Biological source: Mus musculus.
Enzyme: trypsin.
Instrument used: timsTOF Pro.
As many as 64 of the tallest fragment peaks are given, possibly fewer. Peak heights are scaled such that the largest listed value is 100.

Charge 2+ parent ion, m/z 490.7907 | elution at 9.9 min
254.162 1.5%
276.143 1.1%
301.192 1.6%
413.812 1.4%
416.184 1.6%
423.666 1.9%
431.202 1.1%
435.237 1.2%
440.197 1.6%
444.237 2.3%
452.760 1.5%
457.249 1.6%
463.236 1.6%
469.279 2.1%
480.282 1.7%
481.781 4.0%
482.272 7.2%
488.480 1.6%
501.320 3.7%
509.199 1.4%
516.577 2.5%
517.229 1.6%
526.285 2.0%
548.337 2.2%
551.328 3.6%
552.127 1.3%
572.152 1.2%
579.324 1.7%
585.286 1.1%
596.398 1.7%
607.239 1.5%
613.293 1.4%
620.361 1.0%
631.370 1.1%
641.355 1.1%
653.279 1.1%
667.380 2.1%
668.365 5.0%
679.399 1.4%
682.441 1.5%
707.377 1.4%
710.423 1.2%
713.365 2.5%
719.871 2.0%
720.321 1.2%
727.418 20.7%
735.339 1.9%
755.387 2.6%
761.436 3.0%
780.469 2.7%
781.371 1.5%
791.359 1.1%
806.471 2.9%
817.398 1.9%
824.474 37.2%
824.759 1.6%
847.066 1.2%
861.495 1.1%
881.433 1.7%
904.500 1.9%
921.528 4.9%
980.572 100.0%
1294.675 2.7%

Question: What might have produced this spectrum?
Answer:
1. RPPEVQVR: 95%

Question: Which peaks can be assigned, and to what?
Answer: 254.162 (b2), 463.236 (b4-NH3), 481.781 (prec-H2O(2+)), 482.272 (prec-NH3(2+)), 501.320 (y4), 579.324 (b5), 707.377 (b6), 727.418 (y6), 806.471 (b7), 824.474 (y7), 980.572 (prec)

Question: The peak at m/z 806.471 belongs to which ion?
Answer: The annotation at m/z 806.471 is b7, which stands for the first 7 residues (RPPEVQV), charge 1+.

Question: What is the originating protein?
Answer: Inhibitor of nuclear factor kappa-B kinase subunit epsilon (Ikbke, Q9R0T8), residues 47 to 54.

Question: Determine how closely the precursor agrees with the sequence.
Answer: Computed m/z 490.7854, giving +10.7 ppm error.

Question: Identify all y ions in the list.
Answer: y4, y6 and y7.